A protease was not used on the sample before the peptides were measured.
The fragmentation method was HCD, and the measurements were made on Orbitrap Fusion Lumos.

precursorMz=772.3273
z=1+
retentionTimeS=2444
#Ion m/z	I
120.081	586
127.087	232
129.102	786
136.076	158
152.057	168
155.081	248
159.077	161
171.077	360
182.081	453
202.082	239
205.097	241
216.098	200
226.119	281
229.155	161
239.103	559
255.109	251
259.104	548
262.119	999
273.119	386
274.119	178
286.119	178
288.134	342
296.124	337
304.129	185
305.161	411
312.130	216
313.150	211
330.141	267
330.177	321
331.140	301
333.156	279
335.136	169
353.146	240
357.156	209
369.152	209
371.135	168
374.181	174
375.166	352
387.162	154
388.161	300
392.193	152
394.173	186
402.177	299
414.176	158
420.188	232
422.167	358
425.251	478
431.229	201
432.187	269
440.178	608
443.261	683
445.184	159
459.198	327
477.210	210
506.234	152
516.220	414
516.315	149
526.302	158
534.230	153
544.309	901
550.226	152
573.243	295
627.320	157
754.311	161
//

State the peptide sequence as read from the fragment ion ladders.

Taking the precursor at m/z 772.3273 with its charge of 1+, we get a neutral mass of 771.320 Da.

y ions, from the C-terminus, starting at water plus a proton (19.018):
y1 182.081: +163.063 = Y
y2 239.103: +57.022 = G
y3 296.124: +57.021 = G
y4 353.146: +57.022 = G
y5 440.178: +87.032 = S
What is left from the last y ion to MH+: 332.15 = a gap, left open

In the b series, reading runs from the N-terminus and begins at a proton (1.007):
b2 205.097: +204.090 = possibly F + G (order not shown)
b3 262.119: +57.022 = G
b4 333.156: +71.037 = A
b5 420.188: +87.032 = S
b6 477.210: +57.022 = G
b7 534.230: +57.020 = G
Difference between MH+ less water and the last b ion: 220.09 = possibly G + Y (order not shown)

Combined: <gap 204.090>GASGGGY. These steps give only the mass of each gap.

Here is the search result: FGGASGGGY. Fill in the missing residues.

FG accounts for the 204.090 gap (calc. 204.090).
Its calculated mass is 771.319 Da, and the precursor gives 771.320.

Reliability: 0.99
Peak annotations: {"120.081": "immonium F", "136.076": "immonium Y", "182.081": "y1", "202.082": "internal SGG", "205.097": "b2", "216.098": "internal GAS", "239.103": "y2", "259.104": "internal SGGG", "262.119": "b3", "273.119": "internal GGAS", "296.124": "y3", "305.161": "a4", "333.156": "b4", "335.136": "y4-H2O", "353.146": "y4", "392.193": "a5", "402.177": "b5-H2O", "420.188": "b5", "422.167": "y5-H2O", "440.178": "y5", "459.198": "b6-H2O", "477.210": "b6", "506.234": "a7", "516.220": "b7-H2O", "534.230": "b7", "550.226": "y7-H2O", "573.243": "b8-H2O", "754.311": "precursor-H2O"}